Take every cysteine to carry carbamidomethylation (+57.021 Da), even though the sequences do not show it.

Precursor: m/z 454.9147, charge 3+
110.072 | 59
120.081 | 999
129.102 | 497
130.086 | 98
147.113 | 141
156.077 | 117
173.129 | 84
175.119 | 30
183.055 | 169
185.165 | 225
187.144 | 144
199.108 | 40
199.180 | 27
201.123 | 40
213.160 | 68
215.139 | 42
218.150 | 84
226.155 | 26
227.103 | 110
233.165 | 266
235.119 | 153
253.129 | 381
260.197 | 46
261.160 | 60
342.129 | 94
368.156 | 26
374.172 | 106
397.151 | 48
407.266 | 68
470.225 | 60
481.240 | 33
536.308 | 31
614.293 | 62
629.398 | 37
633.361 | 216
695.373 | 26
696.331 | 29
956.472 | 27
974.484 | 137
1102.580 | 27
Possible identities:
#1 FIKPEDPEFLK - 99%
Modifications: none
Elemental formula: C66H99N13O18
Error: -0.6 ppm
Share of listed intensity explained: 62%
Cleavages seen: 7 of 10
Precursor neutral mass: 1361.722 Da
Termini: one end was not made by the enzyme
Stretches of unproven order: F1-I2, P4-D6
Matched peaks: 120.081 F immonium | 129.102 y1-H2O+ | 130.086 y1-NH3+ | 147.113 y1+ | 199.108 internal-PE-CO | 226.155 internal-KP | 227.103 internal-PE | 233.165 a2+ | 260.197 y2+ | 261.160 b2+ | 342.129 internal-PED | 374.172 internal-PEF | 407.266 y3+ | 470.225 b8-NH3++ | 536.308 y4+ | 633.361 y5+ | 956.472 b8+ | 974.484 y8+ | 1102.580 y9+

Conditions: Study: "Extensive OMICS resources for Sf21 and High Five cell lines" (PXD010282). Species in the dataset: Spodoptera frugiperda and Trichoplusia ni. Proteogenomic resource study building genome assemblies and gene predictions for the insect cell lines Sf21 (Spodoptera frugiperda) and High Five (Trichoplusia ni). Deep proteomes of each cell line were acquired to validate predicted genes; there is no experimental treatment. Recorded for this sample: strain: Sf21; material: cells; extract: tryptic peptides, high pH reversed-phase prefractionated; method: MaxQuant Andromeda peak list, HCD FTMS. The proteins underwent trypsin digestion. Processing: isotope clusters collapsed and converted to charge 1; other peaks left as measured.